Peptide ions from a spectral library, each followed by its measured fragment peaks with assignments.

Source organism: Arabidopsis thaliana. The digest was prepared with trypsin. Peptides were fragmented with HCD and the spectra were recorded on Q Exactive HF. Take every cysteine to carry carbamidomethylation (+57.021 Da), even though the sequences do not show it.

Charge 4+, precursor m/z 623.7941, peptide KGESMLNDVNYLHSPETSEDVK
110.072 = 0.34 = immonium H
120.081 = 0.27
129.103 = 0.44 = y(1)-H2O
130.085 = 0.16 = y(1)-NH3
131.118 = 0.24
136.076 = 0.71 = immonium Y
147.113 = 0.34 = y(1)
173.128 = 0.46
185.164 = 0.16
187.107 = 0.16
201.124 = 0.23
209.638 = 0.21
209.660 = 0.10
221.126 = 0.21
225.096 = 0.14 = int. HS
225.121 = 0.17
230.075 = 0.16 = int. ND
242.149 = 0.32
244.162 = 0.16
246.181 = 0.55 = y(2)
249.121 = 0.16
250.116 = 0.19
251.147 = 0.13
261.154 = 0.14
278.111 = 0.20 = int. NY
302.087 = 0.22
362.168 = 0.08
402.193 = 0.13 = b(4)
438.195 = 0.15 = b(8) 2+
465.220 = 0.13
488.191 = 0.16
515.222 = 0.21 = b(5)-H2O
528.249 = 0.08
533.239 = 0.82 = b(5)
545.274 = 0.19
564.762 = 0.23 = y(10) 2+
606.238 = 0.27
615.282 = 0.16
628.298 = 0.08
646.326 = 0.59 = b(6)
647.317 = 0.07
678.319 = 0.16 = y(6)
702.822 = 0.16 = y(12) 2+
704.801 = 0.13
705.304 = 0.20
743.340 = 0.12 = b(7)-NH3
751.348 = 0.23 = b(13) 2+
759.857 = 0.77 = y(13) 2+
760.842 = 0.14
761.332 = 0.07
795.366 = 0.15
809.380 = 0.20 = y(14) 2+
858.358 = 0.14 = b(8)-NH3
875.392 = 1.00 = b(8)
901.390 = 0.12
904.430 = 0.38 = y(8)
905.412 = 0.15
923.918 = 0.12 = y(16) 2+
924.410 = 0.16
991.455 = 0.42 = y(9)
992.440 = 0.17
1128.520 = 0.28 = y(10)
1129.509 = 0.08
1160.492 = 0.07
P(correct): 99%

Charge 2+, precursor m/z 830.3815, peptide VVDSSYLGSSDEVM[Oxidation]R
129.102 = 0.03
136.075 = 0.05 = immonium Y
167.460 = 0.02
171.149 = 0.37 = a(2)
175.119 = 0.05 = y(1)
199.144 = 0.28 = b(2)
201.123 = 0.08
203.065 = 0.02 = int. DS
209.501 = 0.08
209.525 = 0.12
215.103 = 0.03 = int. VD
231.280 = 0.02
244.164 = 0.03
272.088 = 0.05
277.591 = 0.02
304.161 = 0.04
314.173 = 0.21 = b(3)
320.124 = 0.05 = int. SSY-H2O
322.153 = 0.04 = y(2)
332.160 = 0.03
338.134 = 0.03 = int. SSY
371.156 = 0.05
401.204 = 0.04 = b(4)
421.218 = 0.03 = y(3)
435.150 = 0.12
451.212 = 0.03
452.213 = 0.04
453.160 = 0.03 = int. DSSY
470.222 = 0.13 = b(5)-H2O
471.233 = 0.02
488.234 = 0.03 = b(5)
534.218 = 0.05
543.287 = 0.09
550.272 = 0.05 = y(4)
552.232 = 0.12
566.243 = 0.09
601.294 = 0.03 = y(5)-CH4SO
623.295 = 0.03
633.285 = 0.10 = b(6)-H2O
647.306 = 0.05
651.298 = 0.04 = b(6)
656.370 = 0.03
665.314 = 0.15
688.319 = 0.03
752.321 = 0.14 = y(6)
764.383 = 0.03 = b(7)
771.399 = 0.05
775.359 = 0.04 = y(7)-CH4SO
832.382 = 0.34 = y(8)-CH4SO
839.356 = 0.25 = y(7)
878.360 = 0.03 = y(8)-H2O
896.177 = 0.05
896.378 = 1.00 = y(8)
945.461 = 0.14 = y(9)-CH4SO
972.514 = 0.03
1009.460 = 0.51 = y(9)
1108.530 = 0.04 = y(10)-CH4SO
1172.535 = 0.22 = y(10)
1259.548 = 0.14 = y(11)
1346.595 = 0.08 = y(12)
1397.612 = 0.08 = y(13)-CH4SO
1398.641 = 0.03
1461.639 = 0.16 = y(13)
1462.616 = 0.04
P(correct): 99%